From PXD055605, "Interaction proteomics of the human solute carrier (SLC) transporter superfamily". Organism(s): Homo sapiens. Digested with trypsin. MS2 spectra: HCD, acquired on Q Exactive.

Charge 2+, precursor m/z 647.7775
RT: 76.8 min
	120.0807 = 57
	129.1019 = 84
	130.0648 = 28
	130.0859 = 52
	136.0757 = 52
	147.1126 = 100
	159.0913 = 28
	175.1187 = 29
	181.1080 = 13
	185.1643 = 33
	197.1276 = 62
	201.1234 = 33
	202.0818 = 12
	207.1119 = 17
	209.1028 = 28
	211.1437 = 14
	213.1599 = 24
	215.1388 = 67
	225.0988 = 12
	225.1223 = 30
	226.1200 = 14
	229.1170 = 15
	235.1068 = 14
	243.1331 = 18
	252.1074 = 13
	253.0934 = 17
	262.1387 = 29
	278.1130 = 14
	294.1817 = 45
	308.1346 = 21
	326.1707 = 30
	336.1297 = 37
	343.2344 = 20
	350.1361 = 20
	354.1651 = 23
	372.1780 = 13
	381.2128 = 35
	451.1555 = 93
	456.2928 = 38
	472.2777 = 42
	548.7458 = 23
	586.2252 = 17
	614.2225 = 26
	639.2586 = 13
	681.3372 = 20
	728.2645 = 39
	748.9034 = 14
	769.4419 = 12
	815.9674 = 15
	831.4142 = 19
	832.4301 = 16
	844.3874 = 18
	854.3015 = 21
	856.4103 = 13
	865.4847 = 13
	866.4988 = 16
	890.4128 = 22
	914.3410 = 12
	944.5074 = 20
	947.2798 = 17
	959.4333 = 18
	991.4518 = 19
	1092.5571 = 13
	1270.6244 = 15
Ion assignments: 120.0807 -> Imm-F; 129.1019 -> y1-H2O; 130.0859 -> y1-NH3; 136.0757 -> Imm-Y; 147.1126 -> y1; 159.0913 -> Imm-W; 294.1817 -> y2; 308.1346 -> a3; 336.1297 -> b3; 381.2128 -> y3; 451.1555 -> b4; 548.7458 -> y8^2; 586.2252 -> a5; 614.2225 -> b5; 639.2586 -> parent-NH3^2; 681.3372 -> y5; 728.2645 -> b6; 844.3874 -> y6; 914.3410 -> b7; 959.4333 -> y7
Best hit: [-17.0265]-QSHDYNWSFK (prob. 99%)
Elemental formula: C60H75N15O18 | Theoretical neutral mass: 1293.5415 Da | Explained intensity: 45% | Bonds covered: 8 of 9